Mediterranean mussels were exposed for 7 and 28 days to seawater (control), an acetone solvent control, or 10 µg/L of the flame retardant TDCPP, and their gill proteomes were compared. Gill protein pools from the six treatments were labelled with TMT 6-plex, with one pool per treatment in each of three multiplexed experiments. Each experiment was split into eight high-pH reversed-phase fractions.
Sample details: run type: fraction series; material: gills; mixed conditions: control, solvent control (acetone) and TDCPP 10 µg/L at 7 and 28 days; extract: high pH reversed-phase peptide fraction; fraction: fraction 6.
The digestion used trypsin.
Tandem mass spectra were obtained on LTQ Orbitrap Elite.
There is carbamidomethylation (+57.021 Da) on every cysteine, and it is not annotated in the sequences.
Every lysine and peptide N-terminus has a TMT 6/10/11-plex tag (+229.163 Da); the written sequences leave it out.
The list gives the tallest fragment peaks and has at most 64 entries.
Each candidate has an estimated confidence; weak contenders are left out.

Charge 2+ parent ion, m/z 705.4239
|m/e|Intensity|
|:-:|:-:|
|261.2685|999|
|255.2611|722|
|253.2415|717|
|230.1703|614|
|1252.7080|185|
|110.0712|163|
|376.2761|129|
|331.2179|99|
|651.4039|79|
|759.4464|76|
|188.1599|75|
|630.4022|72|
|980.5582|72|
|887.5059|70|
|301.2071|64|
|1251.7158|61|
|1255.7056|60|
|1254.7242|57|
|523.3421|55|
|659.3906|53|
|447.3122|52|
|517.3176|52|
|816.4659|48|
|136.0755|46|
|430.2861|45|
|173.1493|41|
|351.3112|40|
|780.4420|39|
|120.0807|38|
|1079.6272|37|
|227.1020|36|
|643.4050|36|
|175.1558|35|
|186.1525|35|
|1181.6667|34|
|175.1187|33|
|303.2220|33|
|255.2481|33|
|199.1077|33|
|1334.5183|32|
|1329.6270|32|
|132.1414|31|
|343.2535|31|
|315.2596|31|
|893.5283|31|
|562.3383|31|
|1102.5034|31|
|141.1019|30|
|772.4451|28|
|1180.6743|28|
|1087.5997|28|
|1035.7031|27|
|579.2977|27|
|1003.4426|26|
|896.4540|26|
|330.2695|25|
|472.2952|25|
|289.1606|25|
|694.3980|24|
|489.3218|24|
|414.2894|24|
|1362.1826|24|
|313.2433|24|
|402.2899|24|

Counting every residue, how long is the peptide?
Its length is 9 residues.

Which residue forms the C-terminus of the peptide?
Residue: lysine (K).

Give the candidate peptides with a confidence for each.
#1 TVSLEGAFK (confidence 99%)

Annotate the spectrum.
376.2761 y1, 523.3421 y2, 651.4039 y4, 780.4420 y5, 893.5283 y6, 980.5582 y7, 1079.6272 y8, 331.2179 b1, 430.2861 b2, 517.3176 b3, 630.4022 b4, 759.4464 b5, 816.4659 b6, 887.5059 b7, 303.2220 a1, 402.2899 a2, 489.3218 a3, 120.0807 imm F, 230.1703 whole tag

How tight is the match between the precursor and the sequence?
Error +0.1 ppm vs. calculated m/z 705.4239.

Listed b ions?
b1, b2, b3, b4, b5, b6 and b7.